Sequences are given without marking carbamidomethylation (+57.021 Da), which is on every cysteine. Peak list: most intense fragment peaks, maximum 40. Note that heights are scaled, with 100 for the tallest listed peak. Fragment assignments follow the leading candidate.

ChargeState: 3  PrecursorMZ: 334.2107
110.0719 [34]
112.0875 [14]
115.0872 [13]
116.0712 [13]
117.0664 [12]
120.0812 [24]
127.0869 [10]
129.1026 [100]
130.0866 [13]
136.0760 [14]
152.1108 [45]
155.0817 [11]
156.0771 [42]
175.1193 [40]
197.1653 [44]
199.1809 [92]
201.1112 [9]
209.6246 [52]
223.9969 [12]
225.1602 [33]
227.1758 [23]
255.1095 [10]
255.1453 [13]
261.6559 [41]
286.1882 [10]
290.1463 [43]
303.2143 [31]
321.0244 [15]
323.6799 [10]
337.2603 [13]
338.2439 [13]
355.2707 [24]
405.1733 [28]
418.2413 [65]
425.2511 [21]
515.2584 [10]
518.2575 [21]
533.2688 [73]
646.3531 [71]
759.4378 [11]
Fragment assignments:
303.21	y2 +RK
152.11	y2^2
418.24	y3 +D
209.62	y3^2
533.27	y4 +D
646.35	y5 +I
323.68	y5^2
759.44	y6 +I
355.27	b3 +KLI
129.10	y1-H2O
130.09	y1-NH3
286.19	y2-NH3
201.11	y3-NH3^2
515.26	y4-H2O
225.16	b2-NH3
337.26	b3-H2O
338.24	b3-NH3
199.18	int(LI-CO)
227.18	int(LI)
112.09	immonium R-NH3
Putative peptide: KLIIDDRK
Conf.: almost certain, 99%
Calculated mass: 999.6077 Da
Mass error: +2.6 ppm
Intensity explained: 61%
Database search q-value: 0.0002
Stretches of unproven order: K1-L2, R7-K8

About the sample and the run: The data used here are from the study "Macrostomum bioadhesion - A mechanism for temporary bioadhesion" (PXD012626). The sample was taken from Macrostomum lignano. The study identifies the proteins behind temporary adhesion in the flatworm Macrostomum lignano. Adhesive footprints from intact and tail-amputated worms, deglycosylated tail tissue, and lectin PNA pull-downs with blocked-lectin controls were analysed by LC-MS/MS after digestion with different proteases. Conditions of this sample: strain: DV1; material: tail tissue; extract: deglycosylated. Enzymatic digestion was performed using Lys-N. Spectra were recorded on Q Exactive using HCD fragmentation.